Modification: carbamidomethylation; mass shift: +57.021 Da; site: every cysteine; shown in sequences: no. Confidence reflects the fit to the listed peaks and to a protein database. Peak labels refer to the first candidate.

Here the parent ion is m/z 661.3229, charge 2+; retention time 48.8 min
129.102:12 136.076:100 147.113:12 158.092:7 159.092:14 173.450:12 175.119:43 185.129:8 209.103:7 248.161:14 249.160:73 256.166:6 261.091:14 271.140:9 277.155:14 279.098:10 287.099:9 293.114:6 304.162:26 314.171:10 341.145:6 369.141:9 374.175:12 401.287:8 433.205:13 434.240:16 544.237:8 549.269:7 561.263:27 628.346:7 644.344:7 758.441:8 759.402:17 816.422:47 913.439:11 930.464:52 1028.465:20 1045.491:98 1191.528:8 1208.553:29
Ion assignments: 136.076 -> imm. Y; 1045.491 -> y9; 249.160 -> a2; 930.464 -> y8; 816.422 -> y7; 175.119 -> y1; 1208.553 -> y10; 561.263 -> y4; 304.162 -> y2; 1028.465 -> y9-NH3; 759.402 -> y6; 277.155 -> b2; 433.205 -> y3; 374.175 -> b3-H2O; 913.439 -> y8-NH3; 279.098 -> int YD; 287.099 -> int DNG; 271.140 -> int NGV; 544.237 -> y4-NH3; 1191.528 -> y10-NH3; 158.092 -> y1-NH3; 256.166 -> int GVV
Peptide matches:
- IYDNGVVQEER | 0.99
Calculated mass: 1320.6310 Da
Cleavages seen: 9 of 10
Protein: MORN repeat protein (HMPREF0397_0957, D5RCM2)
Location: 18-28
Taxon: Fusobacterium nucleatum
Observed mass: 1320.631 Da

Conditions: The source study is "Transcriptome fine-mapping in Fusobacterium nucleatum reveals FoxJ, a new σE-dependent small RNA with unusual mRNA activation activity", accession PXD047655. Organism: Fusobacterium nucleatum subsp. nucleatum ATCC 23726. The sample: strain: ATCC 23726; material: cells; genome: NZ_CP028109.1. Digestion protease: trypsin. Instrument used: Orbitrap Fusion. Fragmentation used: HCD.